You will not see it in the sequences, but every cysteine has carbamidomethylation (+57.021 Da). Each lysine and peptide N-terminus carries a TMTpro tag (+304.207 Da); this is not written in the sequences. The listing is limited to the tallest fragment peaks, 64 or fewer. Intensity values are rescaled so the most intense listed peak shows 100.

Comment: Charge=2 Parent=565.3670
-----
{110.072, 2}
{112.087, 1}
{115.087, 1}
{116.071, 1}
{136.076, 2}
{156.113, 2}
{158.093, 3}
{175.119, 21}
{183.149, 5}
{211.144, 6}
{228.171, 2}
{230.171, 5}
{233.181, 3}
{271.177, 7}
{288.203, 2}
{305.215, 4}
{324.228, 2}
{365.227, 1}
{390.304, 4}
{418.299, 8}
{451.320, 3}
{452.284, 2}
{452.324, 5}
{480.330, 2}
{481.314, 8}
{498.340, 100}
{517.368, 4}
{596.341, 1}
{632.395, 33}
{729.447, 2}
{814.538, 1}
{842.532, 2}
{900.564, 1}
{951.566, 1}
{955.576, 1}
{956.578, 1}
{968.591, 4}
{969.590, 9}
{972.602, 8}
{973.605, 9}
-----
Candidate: LVDPILR
Conf.: 80%
Also possible: LVDPLIR (prob. 20%)
The sequence fits with Ile and with Leu.
Observed mass: 1128.719 Da
Fragment ions, assuming the first: Imm-R-NH3 (112.09), y1-NH3 (158.09), y1 (175.12), int PI-CO (183.15), int PI (211.14), y2-NH3 (271.18), y2 (288.20), whole tag (305.22), int PIL (324.23), a1 (390.30), b1 (418.30), y4-H2O (480.33), y4-NH3 (481.31), y4 (498.34), b2 (517.37), y5-NH3 (596.34), b3 (632.40), b4 (729.45), a5 (814.54), b5 (842.53)

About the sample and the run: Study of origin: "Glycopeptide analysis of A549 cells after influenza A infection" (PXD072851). The proteins underwent trypsin digestion. Dissociation method: HCD.